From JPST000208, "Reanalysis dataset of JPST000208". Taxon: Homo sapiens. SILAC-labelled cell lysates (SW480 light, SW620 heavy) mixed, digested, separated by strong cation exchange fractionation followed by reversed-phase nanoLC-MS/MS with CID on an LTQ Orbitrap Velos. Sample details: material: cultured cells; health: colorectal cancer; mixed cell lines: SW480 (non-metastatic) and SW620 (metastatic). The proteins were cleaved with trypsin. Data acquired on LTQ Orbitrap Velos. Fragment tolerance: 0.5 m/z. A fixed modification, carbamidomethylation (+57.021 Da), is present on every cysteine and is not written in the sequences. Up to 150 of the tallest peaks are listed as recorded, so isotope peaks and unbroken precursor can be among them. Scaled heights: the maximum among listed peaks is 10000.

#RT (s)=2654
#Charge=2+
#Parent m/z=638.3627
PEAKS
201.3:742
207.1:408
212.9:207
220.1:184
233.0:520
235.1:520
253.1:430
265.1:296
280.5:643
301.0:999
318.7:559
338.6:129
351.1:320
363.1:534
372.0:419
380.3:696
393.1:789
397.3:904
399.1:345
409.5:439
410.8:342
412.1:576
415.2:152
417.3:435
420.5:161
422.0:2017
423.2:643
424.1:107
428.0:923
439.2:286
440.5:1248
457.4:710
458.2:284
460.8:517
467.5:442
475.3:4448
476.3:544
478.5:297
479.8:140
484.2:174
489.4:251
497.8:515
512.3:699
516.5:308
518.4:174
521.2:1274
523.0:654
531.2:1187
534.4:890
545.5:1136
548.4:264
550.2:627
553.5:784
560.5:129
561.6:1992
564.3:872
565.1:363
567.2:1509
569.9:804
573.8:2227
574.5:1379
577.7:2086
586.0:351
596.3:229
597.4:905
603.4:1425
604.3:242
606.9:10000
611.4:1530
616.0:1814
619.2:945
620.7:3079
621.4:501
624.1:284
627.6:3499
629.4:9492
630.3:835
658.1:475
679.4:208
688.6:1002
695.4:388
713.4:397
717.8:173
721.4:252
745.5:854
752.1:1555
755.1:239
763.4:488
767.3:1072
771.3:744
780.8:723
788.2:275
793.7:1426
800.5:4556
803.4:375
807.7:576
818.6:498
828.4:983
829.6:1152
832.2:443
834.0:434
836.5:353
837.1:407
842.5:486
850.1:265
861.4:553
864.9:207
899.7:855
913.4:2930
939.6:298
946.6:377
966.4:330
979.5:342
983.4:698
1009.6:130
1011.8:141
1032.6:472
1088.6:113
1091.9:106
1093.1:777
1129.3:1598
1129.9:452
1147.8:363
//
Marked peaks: a2 (207.1), b2 (235.1), b3 (363.1), y3 (422.0), y3 isotope (423.2), y9(2+) (521.2), precursor-H2O(2+) (629.4), y6 (713.4), b7 (767.3), y7 (800.5), y8 (913.4), b9-H2O (983.4)
Proposed peptides:
- SFKLSGFSFKK - 99%
PTMs: none
Chemical formula: C62H94N14O15
Calculated monoisotopic mass: 1274.7023 Da
Order not shown by the fragments: S1-F2, G6-F7, F9-K11